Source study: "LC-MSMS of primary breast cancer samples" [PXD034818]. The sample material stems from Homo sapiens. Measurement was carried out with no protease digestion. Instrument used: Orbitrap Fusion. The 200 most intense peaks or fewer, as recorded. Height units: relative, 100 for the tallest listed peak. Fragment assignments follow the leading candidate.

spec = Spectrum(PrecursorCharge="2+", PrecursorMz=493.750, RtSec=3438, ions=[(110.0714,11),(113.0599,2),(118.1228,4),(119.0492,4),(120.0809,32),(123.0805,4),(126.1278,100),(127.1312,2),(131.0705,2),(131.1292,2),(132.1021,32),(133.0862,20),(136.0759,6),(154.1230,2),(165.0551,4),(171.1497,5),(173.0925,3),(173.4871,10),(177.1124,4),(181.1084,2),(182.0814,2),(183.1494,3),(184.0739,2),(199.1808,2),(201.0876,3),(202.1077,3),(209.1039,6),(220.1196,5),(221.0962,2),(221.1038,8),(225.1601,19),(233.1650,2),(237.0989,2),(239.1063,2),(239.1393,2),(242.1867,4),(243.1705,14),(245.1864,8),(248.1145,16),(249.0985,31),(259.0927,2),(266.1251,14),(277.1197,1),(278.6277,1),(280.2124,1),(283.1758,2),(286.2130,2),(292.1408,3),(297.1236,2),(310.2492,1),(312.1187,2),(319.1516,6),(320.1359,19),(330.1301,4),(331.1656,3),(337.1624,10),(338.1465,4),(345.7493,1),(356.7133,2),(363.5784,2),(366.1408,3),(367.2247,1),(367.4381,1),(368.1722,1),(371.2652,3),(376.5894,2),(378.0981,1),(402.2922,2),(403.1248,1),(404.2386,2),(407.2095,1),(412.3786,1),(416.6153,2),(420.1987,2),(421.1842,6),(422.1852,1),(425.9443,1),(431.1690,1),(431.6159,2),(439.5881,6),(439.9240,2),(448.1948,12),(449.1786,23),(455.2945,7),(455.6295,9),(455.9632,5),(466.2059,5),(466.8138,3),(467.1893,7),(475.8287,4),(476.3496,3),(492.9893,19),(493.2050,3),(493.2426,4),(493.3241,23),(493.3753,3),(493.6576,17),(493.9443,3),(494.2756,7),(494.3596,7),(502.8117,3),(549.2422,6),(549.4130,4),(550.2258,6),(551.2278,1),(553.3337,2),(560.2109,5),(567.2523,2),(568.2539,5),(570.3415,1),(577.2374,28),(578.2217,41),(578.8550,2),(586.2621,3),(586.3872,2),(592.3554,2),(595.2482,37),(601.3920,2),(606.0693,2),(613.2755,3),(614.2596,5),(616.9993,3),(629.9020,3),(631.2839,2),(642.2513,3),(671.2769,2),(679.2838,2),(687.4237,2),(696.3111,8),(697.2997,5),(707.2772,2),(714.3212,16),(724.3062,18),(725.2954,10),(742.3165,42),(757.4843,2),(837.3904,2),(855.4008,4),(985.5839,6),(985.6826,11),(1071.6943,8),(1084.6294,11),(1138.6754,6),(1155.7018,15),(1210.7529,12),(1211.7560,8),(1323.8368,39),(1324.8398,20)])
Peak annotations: b6 at 742.3165 | b5-NH3 at 578.2217 | b5 at 595.2482 | y1 at 132.1021 | imm(F) at 120.0809 | b2-NH3 at 249.0985 | b5-H2O at 577.2374 | b4-NH3 at 449.1786 | b3-NH3 at 320.1359 | b6-H2O at 724.3062 | b2-H2O at 248.1145 | a6 at 714.3212 | b2 at 266.1251 | b4-H2O at 448.1948 | imm(H) at 110.0714 | b3 at 337.1624 | b6-NH3 at 725.2954 | y2 at 245.1864 | int HAEE at 467.1893 | b3-H2O at 319.1516 | int HA at 209.1039 | b4 at 466.2059 | int AEE at 330.1301 | b7 at 855.4008 | int HAE at 338.1465 | int AE at 201.0876 | int AE-CO at 173.0925 | b7-H2O at 837.3904 | int AEE-H2O at 312.1187 | int HA-CO at 181.1084 | a5 at 567.2523 | int EE at 259.0927 | int EF at 277.1197
Putative IDs:
- QHAEEFLI, almost certain, 99%
Formula: C45H67N11O14 | Calculated monoisotopic mass: 985.4869 Da | Share of listed intensity explained: 41% | Cleavages seen: 6 of 7 | Taxon: Homo sapiens | Precursor neutral mass: 985.485 Da | Order not fixed by the main ion series: Q1-H2